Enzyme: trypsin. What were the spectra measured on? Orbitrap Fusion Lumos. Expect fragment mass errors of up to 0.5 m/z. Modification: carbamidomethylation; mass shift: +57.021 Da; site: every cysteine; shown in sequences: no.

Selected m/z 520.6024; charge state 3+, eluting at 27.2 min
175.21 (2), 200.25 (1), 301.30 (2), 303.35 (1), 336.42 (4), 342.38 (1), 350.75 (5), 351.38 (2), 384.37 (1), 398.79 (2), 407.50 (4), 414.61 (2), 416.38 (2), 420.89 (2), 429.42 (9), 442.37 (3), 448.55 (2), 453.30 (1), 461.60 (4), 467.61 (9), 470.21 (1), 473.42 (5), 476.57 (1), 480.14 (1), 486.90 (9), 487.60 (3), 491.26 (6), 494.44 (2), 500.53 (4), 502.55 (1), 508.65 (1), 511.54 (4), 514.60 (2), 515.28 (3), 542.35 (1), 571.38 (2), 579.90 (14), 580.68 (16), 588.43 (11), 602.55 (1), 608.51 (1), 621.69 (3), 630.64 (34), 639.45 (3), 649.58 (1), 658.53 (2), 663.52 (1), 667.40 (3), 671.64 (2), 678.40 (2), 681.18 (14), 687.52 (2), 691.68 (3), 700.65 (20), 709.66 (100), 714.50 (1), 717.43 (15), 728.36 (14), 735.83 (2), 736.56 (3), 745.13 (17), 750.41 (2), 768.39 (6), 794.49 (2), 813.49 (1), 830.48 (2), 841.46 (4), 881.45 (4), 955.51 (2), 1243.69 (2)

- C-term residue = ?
  It is arginine (R).

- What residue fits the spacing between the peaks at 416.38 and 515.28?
  It works out to 98.90, which fits valine (V) (residue mass 99.07).

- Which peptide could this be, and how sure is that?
  AAGTTWDADRVAVAR
Match confidence: 0.99
Lower-ranked matches: none in contention

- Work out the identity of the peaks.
  * 336.42 = y6^2+
* 416.38 = y4
* 429.42 = y8^2+
* 467.61 = y13-H2O^3+ or y13-NH3^3+
* 473.42 = y13^3+
* 486.90 = y9^2+
* 515.28 = y5
* 579.90 = y10^2+
* 588.43 = b6
* 630.64 = y11^2+
* 681.18 = y12^2+
* 700.65 = y13-H2O^2+
* 709.66 = y13^2+
* 735.83 = y14-H2O^2+
* 745.13 = y14^2+
* 768.39 = y7-H2O